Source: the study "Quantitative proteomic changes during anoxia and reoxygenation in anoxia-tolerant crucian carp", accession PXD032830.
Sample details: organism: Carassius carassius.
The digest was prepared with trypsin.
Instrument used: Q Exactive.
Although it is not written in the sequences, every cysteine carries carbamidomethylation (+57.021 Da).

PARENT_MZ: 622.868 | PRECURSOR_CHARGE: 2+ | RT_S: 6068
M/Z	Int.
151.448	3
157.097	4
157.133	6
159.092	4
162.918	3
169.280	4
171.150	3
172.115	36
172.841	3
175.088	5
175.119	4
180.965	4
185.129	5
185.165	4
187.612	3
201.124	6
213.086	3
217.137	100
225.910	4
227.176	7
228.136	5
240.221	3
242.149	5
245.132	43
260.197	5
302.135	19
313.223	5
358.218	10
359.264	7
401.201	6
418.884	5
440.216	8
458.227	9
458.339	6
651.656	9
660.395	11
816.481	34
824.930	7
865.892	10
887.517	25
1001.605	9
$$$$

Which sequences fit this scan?
MLLAGVSDVVLK
Estimated confidence: confident, 99%

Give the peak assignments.
157.097 [GV internal]; 157.133 [LA-CO internal]; 185.129 [LA internal]; 217.137 [a2]; 227.176 [LL internal]; 228.136 [AGV internal]; 242.149 [LAG internal]; 245.132 [b2]; 260.197 [y2]; 302.135 [VSD internal]; 358.218 [b3]; 359.264 [y3]; 401.201 [VSDV internal]; 458.339 [y4]; 660.395 [y6]; 816.481 [y8]; 887.517 [y9]

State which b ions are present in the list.
b2 and b3.

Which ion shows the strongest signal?
m/z: 217.137 | Ion: a2 | Description: the first 2 residues (ML), charge 1+, minus CO

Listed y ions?
y2, y3, y4, y6, y8 and y9.

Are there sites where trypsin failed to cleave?
There are none.